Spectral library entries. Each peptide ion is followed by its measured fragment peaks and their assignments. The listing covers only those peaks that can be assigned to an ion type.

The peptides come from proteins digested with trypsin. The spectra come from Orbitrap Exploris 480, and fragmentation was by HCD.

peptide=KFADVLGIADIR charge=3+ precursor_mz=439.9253
120.082|946 imm(F);143.119|1896 int(LG-CO);158.094|302 y1-NH3;171.114|518 int(LG);175.120|988 y1
271.178|453 y2-NH3;288.205|10000 y2;329.203|294 b3-H2O;403.233|2195 y3;433.212|390 int(FADV)
444.226|714 b4-H2O;462.236|1846 b4;474.270|6230 y4;533.311|1100 a5;543.294|336 b5-H2O
561.307|5708 b5;587.354|1228 y5;644.377|8047 y6;703.414|513 a7;713.396|316 b7-H2O
731.411|2578 b7
Reliability: 99%

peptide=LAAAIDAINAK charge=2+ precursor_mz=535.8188
115.088|1019 int(AA-CO);129.103|2742 y1-H2O;130.087|664 y1-NH3;143.082|1110 int(AA);147.114|1022 y1
157.135|6299 a2;185.129|10000 b2;201.125|904 y2-NH3;214.120|1030 int(AAA);218.150|840 y2
229.121|574 int(ID);256.167|5205 b3;299.209|615 a4;300.157|1383 int(AID);315.168|806 y3-NH3
327.206|2001 b4;332.196|2764 y3;371.194|851 int(AAID);445.280|1229 y4;516.320|3010 y5
555.315|930 b6;631.346|7466 y6;744.428|5469 y7;815.470|4561 y8;886.508|6211 y9
957.538|2986 y10
Reliability: 99%

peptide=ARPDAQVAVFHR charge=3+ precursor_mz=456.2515
110.072|4716 imm(H);120.082|2878 imm(F);175.120|5712 y1;312.179|1895 y2;320.167|1654 b6^2
459.250|4124 y3;511.268|3985 b5;528.293|2445 b10^2;558.317|5087 y4;629.353|8306 y5
639.329|10000 b6;738.392|1638 b7
Reliability: 99%

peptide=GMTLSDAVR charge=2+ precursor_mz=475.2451
104.054|826 imm(M);161.076|2593 a2;175.121|2045 y1;189.071|2443 b2;272.108|1411 b3-H2O
274.104|803 int(SDA);290.120|1788 b3;345.227|2118 y3;372.209|950 y7-H2O^2;460.258|1646 y4
466.245|751 precursor-H2O^2;547.286|10000 y5;660.374|3997 y6;761.420|5933 y7
Reliability: 99%